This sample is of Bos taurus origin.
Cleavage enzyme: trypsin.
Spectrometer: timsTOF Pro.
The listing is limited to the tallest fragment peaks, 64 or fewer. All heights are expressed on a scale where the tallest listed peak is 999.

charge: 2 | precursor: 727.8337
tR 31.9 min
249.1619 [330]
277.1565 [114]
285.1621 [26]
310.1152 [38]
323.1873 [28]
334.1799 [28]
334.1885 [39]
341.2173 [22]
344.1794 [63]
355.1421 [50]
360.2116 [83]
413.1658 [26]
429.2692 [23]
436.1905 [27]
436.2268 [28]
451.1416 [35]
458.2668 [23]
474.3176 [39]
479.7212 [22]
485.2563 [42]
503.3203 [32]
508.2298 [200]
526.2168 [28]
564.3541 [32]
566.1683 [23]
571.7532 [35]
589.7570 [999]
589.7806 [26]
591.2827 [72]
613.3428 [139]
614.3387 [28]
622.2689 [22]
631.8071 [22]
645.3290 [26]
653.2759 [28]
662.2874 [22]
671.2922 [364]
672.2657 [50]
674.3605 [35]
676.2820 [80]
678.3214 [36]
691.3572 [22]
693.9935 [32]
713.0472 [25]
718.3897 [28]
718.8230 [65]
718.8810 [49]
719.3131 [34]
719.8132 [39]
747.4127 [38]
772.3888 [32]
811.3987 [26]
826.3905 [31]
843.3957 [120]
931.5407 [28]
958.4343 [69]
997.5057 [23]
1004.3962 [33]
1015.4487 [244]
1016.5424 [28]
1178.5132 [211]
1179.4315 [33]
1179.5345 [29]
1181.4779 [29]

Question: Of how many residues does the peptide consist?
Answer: 11 residues long.

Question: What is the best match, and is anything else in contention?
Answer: LYYGDDDKYFR, probability 0.99

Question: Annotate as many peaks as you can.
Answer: y3 = 485.2563, y4 = 613.3428, y6 = 843.3957, y7 = 958.4343, y7++ = 479.7212, y8 = 1015.4487, y8++ = 508.2298, y9 = 1178.5132, y9++ = 589.7570, y10++ = 671.2922, b2 = 277.1565, y10-H2O++ = 662.2874, a2 = 249.1619, parent-H2O++ = 718.8230, parent-NH3++ = 719.3131, parent-NH3++ 13C = 719.8132

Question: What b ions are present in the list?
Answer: b2.

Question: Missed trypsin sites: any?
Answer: Yes; the enzyme missed 1, after K8.